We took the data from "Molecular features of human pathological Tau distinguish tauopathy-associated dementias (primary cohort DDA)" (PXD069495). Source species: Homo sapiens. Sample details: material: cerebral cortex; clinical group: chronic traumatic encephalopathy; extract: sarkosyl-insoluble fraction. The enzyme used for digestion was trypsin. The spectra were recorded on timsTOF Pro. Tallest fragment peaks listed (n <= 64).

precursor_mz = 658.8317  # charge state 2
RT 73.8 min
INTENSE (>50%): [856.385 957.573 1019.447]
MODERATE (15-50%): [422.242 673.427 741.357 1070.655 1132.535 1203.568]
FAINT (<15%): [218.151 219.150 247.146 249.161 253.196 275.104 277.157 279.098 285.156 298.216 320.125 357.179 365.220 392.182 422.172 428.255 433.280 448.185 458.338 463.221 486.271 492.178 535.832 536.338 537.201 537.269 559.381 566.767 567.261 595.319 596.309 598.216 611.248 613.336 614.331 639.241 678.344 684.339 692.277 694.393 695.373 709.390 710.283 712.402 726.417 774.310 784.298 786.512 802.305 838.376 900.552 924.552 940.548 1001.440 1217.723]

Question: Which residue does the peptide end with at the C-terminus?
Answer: Lysine, K.

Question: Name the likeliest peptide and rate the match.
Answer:
1. LAIYDGFDGFAK	99%

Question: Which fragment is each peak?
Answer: 218.151 (y2); 365.220 (y3); 422.242 (y4); 537.269 (y5); 684.339 (y6); 741.357 (y7); 856.385 (y8); 1019.447 (y9); 1132.535 (y10); 566.767 (y10++); 1203.568 (y11); 298.216 (b3); 838.376 (y8-H2O); 1001.440 (y9-H2O); 249.161 (internal IY-CO); 277.157 (internal IY); 279.098 (internal YD); 320.125 (internal DGF); 392.182 (internal IYD); 463.221 (internal AIYD)

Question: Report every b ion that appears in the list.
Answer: b3.

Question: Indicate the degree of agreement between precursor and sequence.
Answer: The calculated m/z is 658.8297, so the error is +3.0 ppm.